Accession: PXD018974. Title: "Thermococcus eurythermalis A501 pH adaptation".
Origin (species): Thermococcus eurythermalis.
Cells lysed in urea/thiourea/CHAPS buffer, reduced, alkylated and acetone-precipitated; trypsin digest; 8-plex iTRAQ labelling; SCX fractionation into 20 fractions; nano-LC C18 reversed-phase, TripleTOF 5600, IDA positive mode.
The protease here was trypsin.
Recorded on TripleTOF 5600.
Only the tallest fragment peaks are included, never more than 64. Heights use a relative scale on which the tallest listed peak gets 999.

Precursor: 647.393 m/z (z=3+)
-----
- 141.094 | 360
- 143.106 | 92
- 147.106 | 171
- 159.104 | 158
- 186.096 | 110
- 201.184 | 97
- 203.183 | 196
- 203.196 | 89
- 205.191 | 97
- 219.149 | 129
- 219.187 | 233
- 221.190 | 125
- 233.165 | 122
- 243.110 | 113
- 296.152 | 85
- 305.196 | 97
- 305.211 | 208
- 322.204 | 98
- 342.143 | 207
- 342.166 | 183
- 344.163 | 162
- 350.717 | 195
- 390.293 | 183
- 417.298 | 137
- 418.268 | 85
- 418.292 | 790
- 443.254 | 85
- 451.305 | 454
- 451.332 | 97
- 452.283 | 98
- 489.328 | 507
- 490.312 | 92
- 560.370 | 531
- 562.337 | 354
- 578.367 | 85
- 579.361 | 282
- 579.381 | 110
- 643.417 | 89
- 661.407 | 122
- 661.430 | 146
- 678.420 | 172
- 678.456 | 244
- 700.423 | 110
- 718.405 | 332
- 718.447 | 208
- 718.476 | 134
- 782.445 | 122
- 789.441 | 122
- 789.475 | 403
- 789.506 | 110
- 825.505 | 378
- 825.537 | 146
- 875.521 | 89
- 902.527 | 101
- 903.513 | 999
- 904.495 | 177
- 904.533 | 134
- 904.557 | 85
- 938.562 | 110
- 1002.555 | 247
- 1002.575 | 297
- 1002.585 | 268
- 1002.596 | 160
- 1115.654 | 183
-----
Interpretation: (itraq8)-IAATGANVLFVQK(itraq8) (0.99)
Chemical formula: C75[13C]14H150N22[15N]2O23
Share of listed intensity explained: 50%
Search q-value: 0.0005
Taxon: Thermococcus eurythermalis
Precursor neutral mass: 1939.157 Da
Order not shown by the fragments: none
What each peak is: 243.110 is internal GAN, 305.211 is whole tag, 390.293 is a1, 418.292 is b1, 451.305 is y1, 489.328 is b2, 560.370 is b3, 562.337 is y2-17, 579.381 is y2, 643.417 is b4-18, 661.430 is b4, 678.456 is y3, 700.423 is b5-18, 718.447 is b5, 789.475 is b6, 825.505 is y4, 875.521 is a7, 903.513 is b7, 938.562 is y5, 1002.585 is b8, 1115.654 is b9